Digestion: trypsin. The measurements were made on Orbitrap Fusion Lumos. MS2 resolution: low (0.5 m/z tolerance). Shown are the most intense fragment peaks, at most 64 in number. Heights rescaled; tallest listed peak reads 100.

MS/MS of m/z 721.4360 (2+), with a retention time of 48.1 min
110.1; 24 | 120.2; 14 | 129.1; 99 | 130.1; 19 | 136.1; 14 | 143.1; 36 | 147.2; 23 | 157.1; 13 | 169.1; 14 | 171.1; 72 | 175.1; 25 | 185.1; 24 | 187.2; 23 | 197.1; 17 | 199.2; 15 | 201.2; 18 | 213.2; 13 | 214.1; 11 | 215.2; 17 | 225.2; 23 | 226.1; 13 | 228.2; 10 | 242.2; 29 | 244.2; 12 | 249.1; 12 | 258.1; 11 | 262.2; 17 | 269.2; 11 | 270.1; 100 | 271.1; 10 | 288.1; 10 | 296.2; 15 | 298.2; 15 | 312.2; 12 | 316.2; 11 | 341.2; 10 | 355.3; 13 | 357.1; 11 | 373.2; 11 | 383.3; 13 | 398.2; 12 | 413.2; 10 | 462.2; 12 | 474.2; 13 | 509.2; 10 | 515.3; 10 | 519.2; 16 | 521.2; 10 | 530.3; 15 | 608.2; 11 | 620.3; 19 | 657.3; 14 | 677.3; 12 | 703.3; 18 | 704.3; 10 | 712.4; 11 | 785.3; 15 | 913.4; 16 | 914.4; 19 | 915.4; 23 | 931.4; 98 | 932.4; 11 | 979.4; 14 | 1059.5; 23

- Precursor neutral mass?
  With 1.00728 as the proton mass, (m/z − 1.00728) × 2 = 1440.857 Da.

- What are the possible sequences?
  AVVIKPTLTGSLDK
Conf.: near certain, 99%

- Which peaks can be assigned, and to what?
  147.2 y1, 262.2 y2, 462.2 y4, 519.2 y5, 620.3 y6, 931.4 y9, 1059.5 y10, 530.3 y10++, 171.1 b2, 270.1 b3, 383.3 b4, 129.1 y1-H2O, 143.1 a2, 242.2 a3, 355.3 a4, 712.4 parent-H2O++, 932.4 y9 isotope

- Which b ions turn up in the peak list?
  b2, b3 and b4.

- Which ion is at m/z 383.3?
  Identity of m/z 383.3: b4 - the first 4 residues (AVVI), charge 1+.

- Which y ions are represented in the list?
  y1, y2, y4, y5, y6, y9 and y10.